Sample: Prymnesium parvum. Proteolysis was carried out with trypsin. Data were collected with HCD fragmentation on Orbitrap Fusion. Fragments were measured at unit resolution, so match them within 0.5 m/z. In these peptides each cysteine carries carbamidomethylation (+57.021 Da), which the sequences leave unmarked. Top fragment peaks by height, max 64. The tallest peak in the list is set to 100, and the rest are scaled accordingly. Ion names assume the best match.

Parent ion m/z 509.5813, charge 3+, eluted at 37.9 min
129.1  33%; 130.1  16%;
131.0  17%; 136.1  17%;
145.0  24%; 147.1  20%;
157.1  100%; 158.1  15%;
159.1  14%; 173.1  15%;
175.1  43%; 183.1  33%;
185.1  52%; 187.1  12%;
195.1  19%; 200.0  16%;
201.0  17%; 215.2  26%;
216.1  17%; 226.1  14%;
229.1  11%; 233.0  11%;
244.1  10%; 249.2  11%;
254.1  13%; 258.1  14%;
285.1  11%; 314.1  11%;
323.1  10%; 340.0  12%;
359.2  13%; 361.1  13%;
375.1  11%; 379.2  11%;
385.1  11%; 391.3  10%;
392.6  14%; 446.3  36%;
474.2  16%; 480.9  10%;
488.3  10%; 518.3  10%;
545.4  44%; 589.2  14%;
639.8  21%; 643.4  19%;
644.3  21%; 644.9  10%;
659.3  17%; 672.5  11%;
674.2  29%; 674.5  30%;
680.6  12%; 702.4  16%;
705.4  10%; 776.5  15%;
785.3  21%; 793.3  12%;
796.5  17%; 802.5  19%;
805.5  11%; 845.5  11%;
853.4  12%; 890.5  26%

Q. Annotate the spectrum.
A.
  175.1 y1
  359.2 y3
  474.2 y4
  545.4 y5
  659.3 y6
  796.5 y7
  853.4 y8
  185.1 b2
  314.1 b3
  674.5 b7
  157.1 a2 or y1-H2O

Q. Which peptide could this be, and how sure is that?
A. ALEAAM[+15.9949]AGHNADALR
Match probability: 99%

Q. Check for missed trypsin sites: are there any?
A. Missed sites: 0.

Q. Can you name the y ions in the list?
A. y1, y3, y4, y5, y6, y7 and y8.